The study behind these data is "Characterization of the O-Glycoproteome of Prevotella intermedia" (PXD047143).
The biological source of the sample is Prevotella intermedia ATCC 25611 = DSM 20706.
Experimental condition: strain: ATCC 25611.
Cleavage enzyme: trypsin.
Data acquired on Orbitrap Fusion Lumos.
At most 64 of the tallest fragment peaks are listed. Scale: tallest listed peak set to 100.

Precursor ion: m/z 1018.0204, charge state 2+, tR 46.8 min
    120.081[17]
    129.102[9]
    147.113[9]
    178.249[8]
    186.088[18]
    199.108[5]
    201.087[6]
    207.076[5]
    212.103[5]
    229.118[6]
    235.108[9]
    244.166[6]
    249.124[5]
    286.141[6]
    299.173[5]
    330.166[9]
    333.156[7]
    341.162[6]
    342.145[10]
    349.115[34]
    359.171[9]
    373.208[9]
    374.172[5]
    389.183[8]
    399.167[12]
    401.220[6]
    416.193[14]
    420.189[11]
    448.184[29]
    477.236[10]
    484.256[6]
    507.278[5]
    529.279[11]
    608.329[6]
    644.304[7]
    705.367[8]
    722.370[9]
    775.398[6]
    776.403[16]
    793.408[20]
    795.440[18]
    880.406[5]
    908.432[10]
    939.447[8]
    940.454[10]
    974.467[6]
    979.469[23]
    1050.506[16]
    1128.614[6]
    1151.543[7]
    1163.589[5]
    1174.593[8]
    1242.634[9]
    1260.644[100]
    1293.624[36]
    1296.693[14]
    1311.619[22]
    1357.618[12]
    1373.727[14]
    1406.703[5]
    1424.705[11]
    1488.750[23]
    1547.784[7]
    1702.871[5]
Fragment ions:
m/z 147.113: y1 +K
m/z 507.278: y5
m/z 608.329: y6 +T
m/z 722.370: y7 +N
m/z 793.408: y8 +A
m/z 908.432: y9 +D
m/z 979.469: y10 +A
m/z 1050.506: y11 +A
m/z 1163.589: y12 +L
m/z 1260.644: y13 +P
m/z 1373.727: y14 +L
m/z 1488.750: y15 +D
m/z 1702.871: y17 +TI
m/z 186.088: b2 +GQ
m/z 333.156: b3 +F
m/z 775.398: b7
m/z 1242.634: b12
m/z 129.102: y1-H2O
m/z 416.193: b4-H2O
m/z 529.279: b5-H2O
m/z 644.304: b6-H2O
m/z 229.118: int(ID)
m/z 249.124: int(FT)
m/z 330.166: int(TID)
m/z 477.236: int(FTID)
m/z 120.081: imm(F)
Peptide candidates:
- GQFTIDLPLAADANTGTTTK | confident, 99%
Modifications: none; Error: -0.3 ppm; Bonds covered: 14 of 19; Specificity: one end was not made by the enzyme